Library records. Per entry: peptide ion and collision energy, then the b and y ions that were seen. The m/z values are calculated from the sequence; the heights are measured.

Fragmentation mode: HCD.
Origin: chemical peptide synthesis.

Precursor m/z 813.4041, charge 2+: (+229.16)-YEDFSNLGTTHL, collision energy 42
132.102 | 10 = y_1 / 269.161 | 779 = y_2 /
370.208 | 100 = y_3 / 393.234 | 250 = b_1 /
471.256 | 20 = y_4 / 522.276 | 220 = b_2 /
528.278 | 40 = y_5 / 637.303 | 999 = b_3 /
784.371 | 340 = b_4 / 871.404 | 290 = b_5 /
985.446 | 509 = b_6 / 1098.531 | 100 = b_7 /
1155.552 | 100 = b_8 / 1256.600 | 20 = b_9

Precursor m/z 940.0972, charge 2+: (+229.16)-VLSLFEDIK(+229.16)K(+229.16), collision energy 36
329.239 | 999 = b_1 / 376.276 | 370 = y_1 /
442.323 | 599 = b_2 / 529.355 | 619 = b_3 /
545.847 | 30 = y_5++ / 619.381 | 70 = y_6++ /
642.439 | 400 = b_4 / 675.924 | 40 = y_7++ /
719.440 | 100 = y_8++ / 733.534 | 400 = y_2 /
752.463 | 210 = b_9++ / 775.982 | 210 = y_9++ /
789.507 | 230 = b_5 / 846.618 | 949 = y_3 /
918.550 | 210 = b_6 / 961.645 | 340 = y_4 /
1033.577 | 759 = b_7 / 1090.687 | 320 = y_5 /
1146.661 | 160 = b_8 / 1237.756 | 579 = y_6 /
1350.840 | 260 = y_7 / 1437.872 | 490 = y_8 /
1503.919 | 130 = b_9 / 1550.956 | 559 = y_9

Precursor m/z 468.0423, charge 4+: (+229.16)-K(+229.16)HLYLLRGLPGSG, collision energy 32
163.071 | 180 = y_2 / 294.218 | 50 = b_1++ /
317.146 | 40 = y_4 / 334.216 | 10 = b_4+++ /
362.747 | 190 = b_2++ / 419.289 | 180 = b_3++ /
461.639 | 90 = b_7+++ / 480.647 | 220 = b_8+++ /
500.821 | 80 = b_4++ / 518.341 | 669 = b_9+++ /
550.692 | 120 = b_10+++ / 557.363 | 50 = b_5++ /
569.699 | 999 = b_11+++ / 587.428 | 20 = b_1 /
598.710 | 130 = b_12+++ / 613.905 | 20 = b_6++ /
720.466 | 10 = b_8++ / 777.008 | 40 = b_9++ /
854.045 | 20 = b_11++

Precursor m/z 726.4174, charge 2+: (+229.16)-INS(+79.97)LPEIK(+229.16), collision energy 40
343.254 | 569 = b_1 / 376.276 | 739 = y_1 /
457.297 | 390 = b_2 / 489.360 | 350 = y_2 /
618.402 | 60 = y_3 / 715.455 | 999 = y_4 /
828.539 | 130 = y_5

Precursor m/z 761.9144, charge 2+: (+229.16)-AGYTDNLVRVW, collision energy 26
205.097 | 40 = y_1 / 301.207 | 150 = b_1 /
304.166 | 50 = y_2 / 358.229 | 40 = b_2 /
460.267 | 50 = y_3 / 521.292 | 100 = b_3 /
559.335 | 40 = y_4 / 610.335 | 539 = b_9++ /
622.340 | 70 = b_4 / 659.869 | 360 = b_10++ /
737.367 | 999 = b_5 / 786.462 | 909 = y_6 /
851.410 | 200 = b_6 / 901.489 | 60 = y_7 /
964.494 | 230 = b_7 / 1002.537 | 90 = y_8 /
1063.562 | 140 = b_8 / 1165.600 | 30 = y_9 /
1222.621 | 200 = y_10

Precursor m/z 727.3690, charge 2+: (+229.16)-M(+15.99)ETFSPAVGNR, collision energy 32
175.119 | 856 = y_1 / 289.162 | 48 = y_2 /
346.183 | 238 = y_3 / 377.206 | 416 = b_1 /
445.252 | 155 = y_4 / 506.248 | 274 = b_2 /
516.289 | 83 = y_5 / 607.296 | 178 = b_3 /
613.342 | 701 = y_6 / 700.374 | 559 = y_7 /
754.364 | 238 = b_4 / 841.396 | 464 = b_5 /
847.442 | 844 = y_8 / 948.490 | 916 = y_9 /
1009.486 | 345 = b_7 / 1077.532 | 999 = y_10 /
1108.555 | 190 = b_8 / 1165.576 | 95 = b_9 /
1279.619 | 309 = b_10

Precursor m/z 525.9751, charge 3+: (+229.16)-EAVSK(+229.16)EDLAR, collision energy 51
175.119 | 999 = y_1 / 246.156 | 110 = y_2 /
359.213 | 190 = b_1 / 359.240 | 380 = y_3 /
430.250 | 490 = b_2 / 474.267 | 120 = y_4 /
487.308 | 90 = b_5++ / 524.303 | 20 = y_7++ /
529.318 | 260 = b_3 / 551.829 | 30 = b_6++ /
603.310 | 50 = y_5 / 609.343 | 160 = b_7++ /
616.350 | 100 = b_4

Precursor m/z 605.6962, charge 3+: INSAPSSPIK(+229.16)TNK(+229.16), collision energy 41
228.134 | 679 = b_2 / 315.166 | 400 = b_3 /
376.276 | 300 = y_1 / 474.816 | 310 = y_4++ /
490.319 | 230 = y_2 / 531.358 | 90 = y_5++ /
579.884 | 999 = y_6++ / 591.366 | 460 = y_3 /
623.400 | 400 = y_7++ / 666.916 | 400 = y_8++ /
715.443 | 989 = y_9++ / 750.961 | 80 = y_10++ /
948.624 | 120 = y_4 / 1158.761 | 80 = y_6